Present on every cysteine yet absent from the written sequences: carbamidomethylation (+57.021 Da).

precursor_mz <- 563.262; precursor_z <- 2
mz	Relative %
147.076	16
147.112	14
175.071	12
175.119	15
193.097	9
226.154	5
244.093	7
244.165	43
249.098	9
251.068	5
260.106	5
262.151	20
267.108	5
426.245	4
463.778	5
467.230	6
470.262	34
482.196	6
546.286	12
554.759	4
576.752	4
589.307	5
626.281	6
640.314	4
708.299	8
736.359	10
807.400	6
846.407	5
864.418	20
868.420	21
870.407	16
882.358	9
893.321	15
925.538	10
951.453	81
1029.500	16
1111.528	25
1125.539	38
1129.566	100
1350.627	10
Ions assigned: {"147.11": "y(1) +K", "244.17": "y(2) +P", "470.26": "y(4) +PE", "736.36": "y(6) +EH", "807.40": "y(7) +A", "864.42": "y(8) +G", "951.45": "y(9) +S", "175.07": "b(2) +SS", "882.36": "b(9)", "226.15": "y(2)-H2O", "589.31": "y(5)-H2O", "846.41": "y(8)-H2O", "244.09": "b(3)-H2O", "147.08": "a(2)", "249.10": "int. EH-H2O", "267.11": "int. EH"}
Match: SSSGAEHPEPK
Estimated confidence: 0.99
Modified residues: none | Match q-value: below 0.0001 | Protein match: Ras-associated and pleckstrin homology domains-containing protein 1 (RAPH1, Q70E73) | Position in protein: 983-993 | Observed mass: 1124.509 Da | Order not fixed by the main ion series: E6-H7, P8-E9

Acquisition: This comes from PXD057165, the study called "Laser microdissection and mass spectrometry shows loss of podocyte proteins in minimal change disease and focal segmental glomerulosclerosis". Taxon: Homo sapiens. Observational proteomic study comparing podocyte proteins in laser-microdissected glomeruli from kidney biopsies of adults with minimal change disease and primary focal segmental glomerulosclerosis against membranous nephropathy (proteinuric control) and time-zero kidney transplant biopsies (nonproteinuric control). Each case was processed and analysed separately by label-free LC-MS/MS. Sample conditions: material: kidney glomeruli (laser-microdissected, FFPE biopsy); clinical group: membranous nephropathy. Proteins were subjected to digestion with trypsin. Mass spectrometer used: Q Exactive.